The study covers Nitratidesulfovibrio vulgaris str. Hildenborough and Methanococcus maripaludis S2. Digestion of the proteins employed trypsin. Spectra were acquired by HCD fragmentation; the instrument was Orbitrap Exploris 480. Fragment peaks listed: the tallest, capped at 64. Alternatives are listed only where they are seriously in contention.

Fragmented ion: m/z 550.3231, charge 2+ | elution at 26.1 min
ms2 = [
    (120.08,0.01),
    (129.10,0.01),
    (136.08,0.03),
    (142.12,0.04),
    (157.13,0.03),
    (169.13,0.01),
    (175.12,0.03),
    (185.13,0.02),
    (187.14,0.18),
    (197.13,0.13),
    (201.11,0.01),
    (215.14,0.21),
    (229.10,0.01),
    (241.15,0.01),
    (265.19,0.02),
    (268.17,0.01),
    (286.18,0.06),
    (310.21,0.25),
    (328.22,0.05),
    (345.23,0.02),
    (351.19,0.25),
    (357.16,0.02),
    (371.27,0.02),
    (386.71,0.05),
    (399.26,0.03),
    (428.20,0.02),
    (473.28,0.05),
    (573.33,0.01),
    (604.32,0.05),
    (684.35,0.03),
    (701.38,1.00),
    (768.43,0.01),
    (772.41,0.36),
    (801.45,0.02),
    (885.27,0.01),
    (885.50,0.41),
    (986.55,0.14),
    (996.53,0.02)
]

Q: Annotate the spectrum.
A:
* 175.12 = y1 +R
* 345.23 = y3 +AV
* 473.28 = y4 +Q
* 604.32 = y5 +M
* 701.38 = y6 +P
* 351.19 = y6++
* 772.41 = y7 +A
* 386.71 = y7++
* 885.50 = y8 +L
* 986.55 = y9 +T
* 215.14 = b2 +IT
* 328.22 = b3 +L
* 399.26 = b4 +A
* 684.35 = y6-NH3
* 197.13 = b2-H2O
* 310.21 = b3-H2O
* 187.14 = a2
* 371.27 = a4
* 157.13 = int. LA-CO
* 185.13 = int. LA
* 201.11 = int. PM-CO
* 229.10 = int. PM
* 268.17 = int. TLA-H2O
* 286.18 = int. TLA
* 357.16 = int. PMQ
* 428.20 = int. APMQ

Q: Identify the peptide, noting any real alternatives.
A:
#1 ITLAPMQAVR: 99%

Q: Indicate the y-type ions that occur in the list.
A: y1, y3, y4, y5, y6, y7, y8 and y9.

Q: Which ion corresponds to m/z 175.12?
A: m/z 175.12 is identified as y1, representing the last residue (R), charge 1+.

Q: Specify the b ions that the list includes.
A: b2, b3 and b4.

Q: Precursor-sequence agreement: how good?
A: Compared with the calculated m/z (550.3183), the error amounts to +8.8 ppm.